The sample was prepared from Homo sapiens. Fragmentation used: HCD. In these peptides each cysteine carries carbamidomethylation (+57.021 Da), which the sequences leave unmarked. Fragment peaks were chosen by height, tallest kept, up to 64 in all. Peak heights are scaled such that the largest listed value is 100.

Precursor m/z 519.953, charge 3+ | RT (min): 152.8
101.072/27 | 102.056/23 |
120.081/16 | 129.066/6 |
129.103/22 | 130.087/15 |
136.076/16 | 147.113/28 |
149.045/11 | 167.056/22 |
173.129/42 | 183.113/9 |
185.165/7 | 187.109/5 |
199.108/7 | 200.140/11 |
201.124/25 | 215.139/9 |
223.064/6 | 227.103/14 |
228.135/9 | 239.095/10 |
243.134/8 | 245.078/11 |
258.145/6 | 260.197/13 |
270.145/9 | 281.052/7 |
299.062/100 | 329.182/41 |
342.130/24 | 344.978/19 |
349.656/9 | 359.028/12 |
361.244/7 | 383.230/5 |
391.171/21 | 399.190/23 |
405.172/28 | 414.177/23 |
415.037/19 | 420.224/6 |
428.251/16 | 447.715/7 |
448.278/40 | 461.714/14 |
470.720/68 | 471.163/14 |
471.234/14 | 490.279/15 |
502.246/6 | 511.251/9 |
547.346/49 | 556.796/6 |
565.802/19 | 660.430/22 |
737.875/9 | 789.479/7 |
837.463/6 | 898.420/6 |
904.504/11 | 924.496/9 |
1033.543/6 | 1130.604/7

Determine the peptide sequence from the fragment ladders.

The precursor appears at m/z 519.953 with charge 3+; its neutral mass is 1556.837 Da.

From the C-terminus, the y series, with water plus one proton (19.018) as its origin:
y1 147.113: +128.095 = K
y2 260.197: +113.084 = L/I
y3 361.244: +101.047 = T
y4 448.278: +87.034 = S
y5 547.346: +99.068 = V
y6 660.430: +113.084 = L/I
y7 789.479: +129.049 = E
y8 904.504: +115.025 = D
y9 1033.543: +129.039 = E
y10 1130.604: +97.061 = P
From the final y ion to the whole peptide (MH+): 427.24 = an unassigned stretch

b ladder, read from the N-terminal end, beginning with a proton (1.007):
b2 201.124: +200.117 = possibly L/I + S, or T + V
b3 329.182: +128.058 = Q
b4 428.251: +99.069 = V
b? 898.420: +470.169 = an unassigned stretch

That gives <gap 200.117>QVPEDELVSTLK; these steps do not settle the rest. Each L may be isoleucine.

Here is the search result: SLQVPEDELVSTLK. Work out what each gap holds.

- SL: calculated 200.116, observed 200.117
Calculated mass 1556.830 Da; observed 1556.837 Da.

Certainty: secure, 99%
Fragment matches:
ion	m/z
imm Q	101.07
imm E	102.06
y1-H2O	129.10
y1-NH3	130.09
y1	147.11
a2	173.13
b2-H2O	183.11
b2	201.12
y2	260.20
b3	329.18
int(PED)	342.13
y3	361.24
b4	428.25
y4	448.28
y5	547.35
y10-H2O(2+)	556.80
y10(2+)	565.80
y6	660.43
y7	789.48
b8	898.42
y8	904.50
y9	1033.54
y10	1130.60